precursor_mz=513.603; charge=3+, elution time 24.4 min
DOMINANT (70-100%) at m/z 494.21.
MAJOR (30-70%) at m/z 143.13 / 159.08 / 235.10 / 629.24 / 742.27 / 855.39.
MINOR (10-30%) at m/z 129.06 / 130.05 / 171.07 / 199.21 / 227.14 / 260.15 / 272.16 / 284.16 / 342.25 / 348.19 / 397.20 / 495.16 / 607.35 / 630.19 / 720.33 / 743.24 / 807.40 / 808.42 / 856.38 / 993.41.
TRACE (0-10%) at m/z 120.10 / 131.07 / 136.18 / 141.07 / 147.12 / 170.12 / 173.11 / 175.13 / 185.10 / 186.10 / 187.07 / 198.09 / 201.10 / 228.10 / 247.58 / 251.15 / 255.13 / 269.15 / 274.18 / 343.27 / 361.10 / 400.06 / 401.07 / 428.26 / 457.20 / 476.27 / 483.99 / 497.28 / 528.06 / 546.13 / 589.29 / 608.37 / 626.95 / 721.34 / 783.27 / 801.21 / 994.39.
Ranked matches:
1. AGGTGSDWSLLPHLK 0.99
Modified residues: none
Protein match: LD07728p (Dmel\CG6683, Q9VSL0)
Protein positions: 73-87
Organism: Drosophila melanogaster
Order not shown by the fragments: A1-G3, G5-D7
Ions assigned: {"y1": 147.12, "y2": 260.15, "y3": 397.20, "y3++": 199.21, "y4": 494.21, "y4++": 247.58, "y5": 607.35, "y6": 720.33, "y7": 807.40, "y8": 993.41, "y8++": 497.28, "y11++": 626.95, "b3": 186.10, "b7": 546.13, "y4-H2O": 476.27, "b4-H2O": 269.15, "b9-H2O": 801.21, "b9-H2O++": 401.07, "b2 or y1-H2O": 129.06, "W immonium": 159.08, "y4 isotope": 495.16, "y5 isotope": 608.37, "y6 isotope": 721.34, "y7 isotope": 808.42, "y8 isotope": 994.39}

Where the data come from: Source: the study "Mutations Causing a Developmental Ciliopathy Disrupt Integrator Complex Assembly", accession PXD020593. The study's record names Drosophila melanogaster and Homo sapiens. Protein digestion was performed with trypsin. Data were collected on Orbitrap Fusion. Fragment masses are of low resolution, good to about 0.5 m/z.